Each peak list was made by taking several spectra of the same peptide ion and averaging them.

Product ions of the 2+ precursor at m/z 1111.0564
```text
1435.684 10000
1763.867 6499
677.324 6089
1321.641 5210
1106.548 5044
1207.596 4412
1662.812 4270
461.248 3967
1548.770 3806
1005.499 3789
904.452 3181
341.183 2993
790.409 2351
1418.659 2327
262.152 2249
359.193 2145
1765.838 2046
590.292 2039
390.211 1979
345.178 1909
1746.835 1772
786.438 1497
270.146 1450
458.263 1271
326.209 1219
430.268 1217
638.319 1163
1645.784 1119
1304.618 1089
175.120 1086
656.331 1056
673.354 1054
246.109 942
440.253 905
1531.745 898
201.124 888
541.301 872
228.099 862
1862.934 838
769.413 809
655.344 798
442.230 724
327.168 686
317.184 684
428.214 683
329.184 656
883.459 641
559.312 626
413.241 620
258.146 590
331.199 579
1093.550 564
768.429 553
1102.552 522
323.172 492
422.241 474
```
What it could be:
  LSSAVTNLNNTTTNLSEAQSR - 0.99
Molecular formula: C89H153N29O37; Theoretical neutral mass: 2220.0982 Da; Explained intensity: 91%; Residues whose order the peaks leave open: L1-S2, S3-A4
Ions assigned: 175.120 (y1), 262.152 (y2), 390.211 (y3), 461.248 (y4), 590.292 (y5), 677.324 (y6), 790.409 (y7), 904.452 (y8), 1005.499 (y9), 1106.548 (y10), 1207.596 (y11), 1321.641 (y12), 1435.684 (y13), 1548.770 (y14), 1662.812 (y15), 1763.867 (y16), 1862.934 (y17), 201.124 (b2), 359.193 (b4), 458.263 (b5), 559.312 (b6), 673.354 (b7), 786.438 (b8), 1304.618 (y12-NH3), 1418.659 (y13-NH3), 1531.745 (y14-NH3), 1645.784 (y15-NH3), 1746.835 (y16-NH3), 270.146 (b3-H2O), 341.183 (b4-H2O), 440.253 (b5-H2O), 541.301 (b6-H2O), 655.344 (b7-H2O), 656.331 (b7-NH3), 768.429 (b8-H2O), 769.413 (b8-NH3), 883.459 (b9-NH3), 331.199 (a4), 430.268 (a5), 1102.552 (precursor-NH3²⁺), 228.099 (internal SSA-H2O), 246.109 (internal SSA), 258.146 (internal SAV), 329.184 (internal TNL), 345.178 (internal SSAV)

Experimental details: Sample source (organism): Escherichia coli. Spectra were acquired by HCD fragmentation.